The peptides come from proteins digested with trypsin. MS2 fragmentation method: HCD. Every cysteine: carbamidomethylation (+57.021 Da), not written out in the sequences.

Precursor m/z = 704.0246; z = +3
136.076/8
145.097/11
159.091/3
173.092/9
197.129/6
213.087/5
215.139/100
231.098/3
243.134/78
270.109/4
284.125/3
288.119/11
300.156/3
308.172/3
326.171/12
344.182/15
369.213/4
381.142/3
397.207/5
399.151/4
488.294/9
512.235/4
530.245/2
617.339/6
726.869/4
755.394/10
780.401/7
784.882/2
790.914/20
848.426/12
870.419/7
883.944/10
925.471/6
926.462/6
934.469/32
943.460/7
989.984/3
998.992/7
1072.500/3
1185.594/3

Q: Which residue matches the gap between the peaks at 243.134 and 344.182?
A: The gap amounts to 101.048; the matching residue is threonine (T) at residue mass 101.048.

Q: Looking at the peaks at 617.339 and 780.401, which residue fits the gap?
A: The step is 163.062; tyrosine (Y) has residue mass 163.063 and matches it.

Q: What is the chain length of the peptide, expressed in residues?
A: The peptide is 18 residues long.

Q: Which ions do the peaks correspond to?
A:
- 488.29: y4
- 617.34: y5 +E
- 780.40: y6 +Y
- 943.46: y7 +Y
- 1072.50: y8 +E
- 1185.59: y9 +L
- 755.39: y12²⁺ +PAR
- 790.91: y13²⁺ +A
- 848.43: y14²⁺ +D
- 883.94: y15²⁺ +A
- 934.47: y16²⁺ +T
- 998.99: y17²⁺ +E
- 243.13: b2 +LE
- 344.18: b3 +T
- 530.25: b5 +AD
- 925.47: b9
- 989.98: y17-H2O²⁺
- 326.17: b3-H2O
- 397.21: b4-H2O
- 512.24: b5-H2O
- 215.14: a2
- 145.10: int TA-CO
- 173.09: int TA
- 213.09: int ET-H2O
- 231.10: int ET
- 270.11: int TAD-H2O
- 284.13: int DAP
- 288.12: int TAD
- 136.08: imm Y

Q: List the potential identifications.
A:
  LETADAPARLEYYENARK 0.99

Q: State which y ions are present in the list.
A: y4, y5, y6, y7, y8, y9, y12, y13, y14, y15, y16 and y17.